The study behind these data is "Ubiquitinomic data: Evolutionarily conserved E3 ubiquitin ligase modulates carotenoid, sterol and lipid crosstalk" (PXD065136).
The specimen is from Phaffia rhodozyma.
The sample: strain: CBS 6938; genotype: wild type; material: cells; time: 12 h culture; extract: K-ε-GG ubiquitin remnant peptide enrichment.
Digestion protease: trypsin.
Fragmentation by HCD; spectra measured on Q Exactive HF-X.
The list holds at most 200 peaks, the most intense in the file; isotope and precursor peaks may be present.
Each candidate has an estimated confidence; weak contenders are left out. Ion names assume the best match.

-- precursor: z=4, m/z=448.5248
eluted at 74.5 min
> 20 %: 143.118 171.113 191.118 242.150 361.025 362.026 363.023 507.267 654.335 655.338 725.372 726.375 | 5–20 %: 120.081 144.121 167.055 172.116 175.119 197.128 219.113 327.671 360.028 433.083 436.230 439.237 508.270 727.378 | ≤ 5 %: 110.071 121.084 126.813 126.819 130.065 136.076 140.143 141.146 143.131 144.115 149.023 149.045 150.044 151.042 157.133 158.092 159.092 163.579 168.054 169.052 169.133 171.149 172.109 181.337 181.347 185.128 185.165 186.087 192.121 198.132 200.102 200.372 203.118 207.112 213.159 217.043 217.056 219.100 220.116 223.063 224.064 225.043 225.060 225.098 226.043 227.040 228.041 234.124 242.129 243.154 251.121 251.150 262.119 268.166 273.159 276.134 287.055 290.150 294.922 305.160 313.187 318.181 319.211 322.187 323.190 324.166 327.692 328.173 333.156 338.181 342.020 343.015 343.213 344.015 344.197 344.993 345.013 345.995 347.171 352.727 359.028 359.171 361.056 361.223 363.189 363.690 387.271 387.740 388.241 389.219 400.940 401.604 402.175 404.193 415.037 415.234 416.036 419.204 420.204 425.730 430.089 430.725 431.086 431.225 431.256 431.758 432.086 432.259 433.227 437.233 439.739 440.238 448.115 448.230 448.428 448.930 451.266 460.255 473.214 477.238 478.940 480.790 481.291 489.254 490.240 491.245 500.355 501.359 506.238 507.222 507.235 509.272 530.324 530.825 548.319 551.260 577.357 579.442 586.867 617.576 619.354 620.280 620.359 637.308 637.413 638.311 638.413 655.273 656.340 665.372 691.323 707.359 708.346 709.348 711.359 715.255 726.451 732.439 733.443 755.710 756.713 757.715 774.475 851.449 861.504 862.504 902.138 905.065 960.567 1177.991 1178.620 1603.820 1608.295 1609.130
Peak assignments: 110.071 -> imm. H, 158.092 -> y1-NH3, 175.119 -> y1, 319.211 -> y5²⁺, 338.181 -> b3, 387.271 -> y3, 387.740 -> y6²⁺, 388.241 -> y6²⁺ iso1, 431.256 -> y7²⁺, 431.758 -> y7²⁺ iso1, 451.266 -> b4, 480.790 -> y8²⁺, 481.291 -> y8²⁺ iso1, 500.355 -> y4, 501.359 -> y4 iso1, 530.324 -> y9²⁺, 530.825 -> y9²⁺ iso1, 548.319 -> b5, 586.867 -> y10²⁺, 619.354 -> b6, 620.359 -> b6 iso1, 637.413 -> y5, 638.413 -> y5 iso1, 732.439 -> b7, 733.443 -> b7 iso1, 774.475 -> y6, 861.504 -> y7, 862.504 -> y7 iso1, 960.567 -> y8
Best match: TVHLPALVVSHHILVR (probable)
Molecular formula: C83H139N25O19 | Error: +1.2 ppm | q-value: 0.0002 | From protein: Conserved oligomeric Golgi complex subunit 5 (A0A0F7SE45) | Protein's organism: Phaffia rhodozyma
Probably mixed in: GLAFANFR, 2+, precursor 448.24. Ions: 171.113 -> b2, 242.150 -> b3, 322.187 -> y2, 389.219 -> b4, 436.230 -> y3, 460.255 -> b5, 507.267 -> y4, 654.335 -> y5, 725.372 -> y6